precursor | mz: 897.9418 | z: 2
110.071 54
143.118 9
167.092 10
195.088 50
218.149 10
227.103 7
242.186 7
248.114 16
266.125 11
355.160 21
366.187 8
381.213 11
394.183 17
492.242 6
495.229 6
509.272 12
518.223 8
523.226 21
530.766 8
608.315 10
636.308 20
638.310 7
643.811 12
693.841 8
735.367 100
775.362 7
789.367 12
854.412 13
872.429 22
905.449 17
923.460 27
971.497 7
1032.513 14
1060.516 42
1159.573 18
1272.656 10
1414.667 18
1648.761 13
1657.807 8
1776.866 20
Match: HGAGAEISTVHPEQYAK (99%)
Precursor error: -0.3 ppm | Bonds covered: 14 of 16 | Precursor neutral mass: 1793.869 Da | Stretches of unproven order: G4-A5, S8-T9
Marked peaks:
110.071 54 <imm H>
143.118 9 <?>
167.092 10 <a2>
195.088 50 <b2>
218.149 10 <y2>
227.103 7 <internal PE>
242.186 7 <?>
248.114 16 <b3-H2O>
266.125 11 <b3>
355.160 21 <internal PEQ>
366.187 8 <a5>
381.213 11 <y3>
394.183 17 <b5>
492.242 6 <y4-NH3>
495.229 6 <a6>
509.272 12 <y4>
518.223 8 <internal PEQY>
523.226 21 <b6>
530.766 8 <b11++>
608.315 10 <a7>
636.308 20 <b7>
638.310 7 <y5>
643.811 12 <b13++>
693.841 8 <?>
735.367 100 <y6>
775.362 7 <?>
789.367 12 <b15++>
854.412 13 <y7-H2O>
872.429 22 <y7>
905.449 17 <b10-H2O>
923.460 27 <b10>
971.497 7 <y8>
1032.513 14 <?>
1060.516 42 <b11>
1159.573 18 <y10>
1272.656 10 <y11>
1414.667 18 <b14>
1648.761 13 <b16>
1657.807 8 <y16>
1776.866 20 <?>

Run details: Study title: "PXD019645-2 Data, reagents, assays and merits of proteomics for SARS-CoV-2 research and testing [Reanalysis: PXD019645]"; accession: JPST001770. Enzymatic digestion was performed using trypsin. Instrument used: Orbitrap Fusion Lumos.